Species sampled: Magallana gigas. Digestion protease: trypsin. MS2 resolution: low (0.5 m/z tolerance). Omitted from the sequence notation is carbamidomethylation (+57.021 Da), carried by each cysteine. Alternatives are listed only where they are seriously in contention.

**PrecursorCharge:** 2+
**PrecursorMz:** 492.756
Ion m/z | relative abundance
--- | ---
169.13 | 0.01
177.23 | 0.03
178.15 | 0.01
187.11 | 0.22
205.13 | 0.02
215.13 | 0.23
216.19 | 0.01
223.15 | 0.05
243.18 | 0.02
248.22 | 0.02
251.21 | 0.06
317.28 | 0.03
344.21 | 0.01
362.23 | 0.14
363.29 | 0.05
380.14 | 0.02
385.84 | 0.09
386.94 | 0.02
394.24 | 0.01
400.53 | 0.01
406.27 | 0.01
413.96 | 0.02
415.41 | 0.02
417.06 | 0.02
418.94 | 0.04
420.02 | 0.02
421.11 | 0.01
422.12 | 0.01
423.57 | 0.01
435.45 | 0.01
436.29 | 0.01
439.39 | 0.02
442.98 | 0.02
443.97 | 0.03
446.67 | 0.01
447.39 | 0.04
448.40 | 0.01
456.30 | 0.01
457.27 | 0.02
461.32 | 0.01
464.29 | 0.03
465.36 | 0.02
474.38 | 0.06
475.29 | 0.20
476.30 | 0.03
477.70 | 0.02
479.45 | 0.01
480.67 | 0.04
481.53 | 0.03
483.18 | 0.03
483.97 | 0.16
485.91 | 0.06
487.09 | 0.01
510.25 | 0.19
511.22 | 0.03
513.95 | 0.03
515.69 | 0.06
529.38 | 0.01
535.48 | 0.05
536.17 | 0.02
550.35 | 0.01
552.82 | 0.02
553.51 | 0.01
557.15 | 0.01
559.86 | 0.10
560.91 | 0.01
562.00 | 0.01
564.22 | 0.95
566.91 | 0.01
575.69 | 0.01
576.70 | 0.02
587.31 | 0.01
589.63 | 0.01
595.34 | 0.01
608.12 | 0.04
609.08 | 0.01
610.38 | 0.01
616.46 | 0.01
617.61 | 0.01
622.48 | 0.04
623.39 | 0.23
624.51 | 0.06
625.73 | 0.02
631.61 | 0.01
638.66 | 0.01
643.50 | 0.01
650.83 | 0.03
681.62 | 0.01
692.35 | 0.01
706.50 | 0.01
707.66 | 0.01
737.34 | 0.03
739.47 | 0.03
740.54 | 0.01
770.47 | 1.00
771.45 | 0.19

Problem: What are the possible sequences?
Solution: DVFIFDTK
Confidence: 99%

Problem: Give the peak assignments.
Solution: 248.22 y2, 363.29 y3, 510.25 y4, 623.39 y5, 770.47 y6, 385.84 y6^2, 215.13 b2, 362.23 b3, 475.29 b4, 622.48 b5, 737.34 b6, 187.11 a2, 483.97 precursor-H2O^2, 476.30 b4 M+1, 511.22 y4 M+1, 624.51 y5 M+1, 771.45 y6 M+1

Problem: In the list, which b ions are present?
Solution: b2, b3, b4, b5 and b6.

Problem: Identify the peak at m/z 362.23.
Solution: The ion observed at m/z 362.23 is b3. It represents the first 3 residues (DVF), charge 1+.